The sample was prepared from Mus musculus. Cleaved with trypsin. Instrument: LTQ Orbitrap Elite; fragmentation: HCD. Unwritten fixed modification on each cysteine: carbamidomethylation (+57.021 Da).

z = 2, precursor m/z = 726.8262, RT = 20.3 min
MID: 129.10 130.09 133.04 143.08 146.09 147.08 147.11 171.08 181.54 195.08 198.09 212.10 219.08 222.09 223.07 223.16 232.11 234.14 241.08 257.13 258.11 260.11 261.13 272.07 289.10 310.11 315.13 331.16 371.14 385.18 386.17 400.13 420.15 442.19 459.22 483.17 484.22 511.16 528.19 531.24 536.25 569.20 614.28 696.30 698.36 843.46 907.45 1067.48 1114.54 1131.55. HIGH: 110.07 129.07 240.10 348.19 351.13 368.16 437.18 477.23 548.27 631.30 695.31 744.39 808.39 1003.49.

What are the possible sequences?
- EQQCVIM[+15.9949]AENSK, very strong, 99%

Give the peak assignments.
147.11 (y1), 234.14 (y2), 348.19 (y3), 477.23 (y4), 548.27 (y5), 695.31 (y6), 808.39 (y7), 907.45 (y8), 1067.48 (y9), 258.11 (b2), 386.17 (b3), 129.10 (y1-H2O), 130.09 (y1-NH3), 331.16 (y3-NH3), 459.22 (y4-H2O), 531.24 (y5-NH3), 631.30 (y6-CH4SO), 744.39 (y7-CH4SO), 843.46 (y8-CH4SO), 1003.49 (y9-CH4SO), 1131.55 (y10-CH4SO), 240.10 (b2-H2O), 241.08 (b2-NH3), 368.16 (b3-H2O), 528.19 (b4-H2O), 219.08 (internal-M[+15.9949]A), 232.11 (internal-CV-CO), 257.13 (internal-QQ), 260.11 (internal-CV), 261.13 (internal-IM[+15.9949]), 289.10 (internal-QC), 315.13 (internal-AEN), 133.04 (imm C(cam))